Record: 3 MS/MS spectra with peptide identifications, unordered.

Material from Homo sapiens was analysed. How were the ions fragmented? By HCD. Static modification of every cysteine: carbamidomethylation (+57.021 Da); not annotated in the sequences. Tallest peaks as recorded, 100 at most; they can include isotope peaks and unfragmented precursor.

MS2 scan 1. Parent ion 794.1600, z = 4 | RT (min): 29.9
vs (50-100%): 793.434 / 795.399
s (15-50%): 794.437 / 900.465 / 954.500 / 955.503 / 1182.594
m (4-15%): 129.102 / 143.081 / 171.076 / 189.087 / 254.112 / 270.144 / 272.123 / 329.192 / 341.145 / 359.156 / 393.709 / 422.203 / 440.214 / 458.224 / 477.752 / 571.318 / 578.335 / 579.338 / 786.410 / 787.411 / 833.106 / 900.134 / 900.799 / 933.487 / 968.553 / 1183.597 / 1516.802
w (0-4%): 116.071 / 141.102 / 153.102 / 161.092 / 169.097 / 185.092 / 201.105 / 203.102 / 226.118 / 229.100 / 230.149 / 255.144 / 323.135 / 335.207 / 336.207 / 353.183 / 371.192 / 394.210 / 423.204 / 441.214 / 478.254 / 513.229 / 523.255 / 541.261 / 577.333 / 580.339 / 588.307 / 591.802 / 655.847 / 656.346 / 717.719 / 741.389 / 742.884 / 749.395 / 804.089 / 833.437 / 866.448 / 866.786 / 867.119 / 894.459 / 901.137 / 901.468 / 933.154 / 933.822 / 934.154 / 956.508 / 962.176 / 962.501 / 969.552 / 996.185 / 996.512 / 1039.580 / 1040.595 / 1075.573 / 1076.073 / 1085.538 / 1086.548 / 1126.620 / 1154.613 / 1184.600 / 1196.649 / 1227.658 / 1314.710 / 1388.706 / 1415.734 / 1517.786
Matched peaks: 588.307 y5, 786.410 y7 +PT, 393.709 y7++, 954.500 y9 +PA, 477.752 y9++, 1085.538 y10 +M, 1182.594 y11 +P, 591.802 y11++, 655.847 y12++ +K, 1075.573 y20++, 1154.613 y22++ +SA, 866.448 y25+++ +TST, 900.134 y26+++ +T, 933.154 y27+++ +V, 962.176 y28+++ +S, 189.087 b2 +ST, 255.144 y2-NH3, 171.076 b2-H2O, 272.123 b3-H2O, 359.156 b4-H2O, 458.224 b5-H2O, 161.092 a2, 141.102 int AP-CO, 169.097 int AP, 185.092 int TT-H2O, 201.105 int PM-CO, 203.102 int TT, 229.100 int PM, 230.149 int TK, 270.144 int APT, 394.210 y7++ 13C, 478.254 y9++ 13C, 656.346 y12++ 13C, 787.411 y7 13C, 866.786 y25+++ 13C, 867.119 y25+++ 13C2, 900.465 y26+++ 13C, 900.799 y26+++ 13C2, 901.137 y26+++ 13C3, 933.487 y27+++ 13C, 933.822 y27+++ 13C2, 934.154 y27+++ 13C3, 955.503 y9 13C, 956.508 y9 13C2, 1076.073 y20++ 13C, 1086.548 y10 13C, 1183.597 y11 13C, 1184.600 y11 13C2
Sequence: STTSVTTSTSAPVRPTSTTKPMPAPTSQTPR (99%)
Error: +2.4 ppm; Bond coverage: 13 of 30; Source protein: Ly6/PLAUR domain-containing protein 3 (LYPD3, O95274); Precursor neutral mass: 3172.611 Da

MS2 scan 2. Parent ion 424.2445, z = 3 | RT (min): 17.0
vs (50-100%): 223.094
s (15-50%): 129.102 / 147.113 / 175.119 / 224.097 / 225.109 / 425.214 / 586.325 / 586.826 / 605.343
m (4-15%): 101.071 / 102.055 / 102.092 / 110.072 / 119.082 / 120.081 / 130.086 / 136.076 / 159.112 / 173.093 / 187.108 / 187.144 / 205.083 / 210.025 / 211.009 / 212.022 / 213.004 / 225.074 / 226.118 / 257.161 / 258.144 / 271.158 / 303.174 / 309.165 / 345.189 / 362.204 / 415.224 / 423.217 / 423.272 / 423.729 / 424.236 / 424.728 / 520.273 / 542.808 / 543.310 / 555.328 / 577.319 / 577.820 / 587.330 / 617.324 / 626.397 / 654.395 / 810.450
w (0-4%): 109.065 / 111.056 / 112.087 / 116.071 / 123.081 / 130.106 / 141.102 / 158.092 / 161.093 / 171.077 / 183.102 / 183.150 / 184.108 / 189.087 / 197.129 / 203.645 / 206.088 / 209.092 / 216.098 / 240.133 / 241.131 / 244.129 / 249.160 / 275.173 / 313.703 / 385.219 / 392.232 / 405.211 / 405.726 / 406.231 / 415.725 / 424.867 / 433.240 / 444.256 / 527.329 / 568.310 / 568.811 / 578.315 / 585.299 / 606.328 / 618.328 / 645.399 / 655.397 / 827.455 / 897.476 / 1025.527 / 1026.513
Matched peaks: 147.113 y1 +K, 275.173 y2 +Q, 362.204 y3 +S, 433.240 y4 +A, 520.273 y5 +S, 617.324 y6 +P, 309.165 y6++, 827.455 y8 +PL, 542.808 y10++ +TR, 586.325 y11++ +S, 187.108 b2 +VS, 444.256 b4 +TR, 271.158 b5++ +P, 654.395 b6 +L, 129.102 y1-H2O, 130.086 y1-NH3, 257.161 y2-H2O, 258.144 y2-NH3, 173.093 y3-NH3++, 405.726 y8-NH3++, 577.319 y11-H2O++, 159.112 a2, 626.397 a6, 345.189 int STR, 101.071 immonium Q, 112.087 immonium R-NH3, 130.106 y1-H2O 13C, 543.310 y10++ 13C, 577.820 y11-H2O++ 13C, 586.826 y11++ 13C, 587.330 y11++ 13C2, 618.328 y6 13C, 655.397 b6 13C
Sequence: VSTRPLPSASQK (99%)
Error: +5.9 ppm; Bond coverage: 10 of 11; Source protein: Protein LSM14 homolog A (LSM14A, Q8ND56); Precursor neutral mass: 1269.712 Da

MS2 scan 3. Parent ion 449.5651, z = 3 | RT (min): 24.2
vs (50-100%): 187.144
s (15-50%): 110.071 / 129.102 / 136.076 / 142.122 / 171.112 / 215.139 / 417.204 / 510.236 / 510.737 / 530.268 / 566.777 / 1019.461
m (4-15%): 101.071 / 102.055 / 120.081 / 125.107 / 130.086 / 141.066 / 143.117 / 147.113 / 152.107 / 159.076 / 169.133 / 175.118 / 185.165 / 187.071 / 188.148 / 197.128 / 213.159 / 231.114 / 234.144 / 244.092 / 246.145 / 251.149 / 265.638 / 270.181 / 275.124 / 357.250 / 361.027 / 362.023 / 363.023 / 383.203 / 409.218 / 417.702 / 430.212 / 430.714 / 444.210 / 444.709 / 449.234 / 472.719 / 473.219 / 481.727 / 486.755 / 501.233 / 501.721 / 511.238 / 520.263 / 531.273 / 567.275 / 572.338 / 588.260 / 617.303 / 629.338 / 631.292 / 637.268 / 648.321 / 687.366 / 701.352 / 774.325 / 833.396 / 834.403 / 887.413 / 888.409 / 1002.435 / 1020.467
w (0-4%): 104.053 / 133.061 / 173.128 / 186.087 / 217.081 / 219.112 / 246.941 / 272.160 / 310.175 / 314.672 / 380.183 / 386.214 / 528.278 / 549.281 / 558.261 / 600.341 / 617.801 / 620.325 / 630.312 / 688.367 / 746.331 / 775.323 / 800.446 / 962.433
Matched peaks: 133.061 y2 +GG, 246.145 y3 +L, 383.203 y4 +H, 520.263 y5 +H, 648.321 y6 +Q, 833.396 y8 +GQ, 417.204 y8++, 962.433 y9 +E, 481.727 y9++, 1019.461 y10 +G, 510.236 y10++, 566.777 y11++ +I, 617.303 y12++ +T, 215.139 b2 +LT, 631.292 y6-NH3, 380.183 y7-NH3++, 472.719 y9-H2O++, 1002.435 y10-NH3, 501.233 y10-H2O++, 501.721 y10-NH3++, 558.261 y11-NH3++, 197.128 b2-H2O, 187.144 a2, 143.117 int IG-CO, 159.076 int GE-CO, 171.112 int IG, 186.087 int GQ, 187.071 int GE, 244.092 int GEG, 251.149 int HL, 272.160 int TIG, 275.124 int HH, 101.071 immonium Q, 102.055 immonium E, 110.071 immonium H, 188.148 a2 13C, 417.702 y8++ 13C, 473.219 y9-H2O++ 13C, 510.737 y10++ 13C, 511.238 y10++ 13C2, 567.275 y11++ 13C, 617.801 y12++ 13C, 834.403 y8 13C, 1020.467 y10 13C
Sequence: LTIGEGQQHHLGG (99%)
Error: -0.3 ppm; Bond coverage: 10 of 12; Source protein: Fibrinogen gamma chain (FGG, P02679); Precursor neutral mass: 1345.673 Da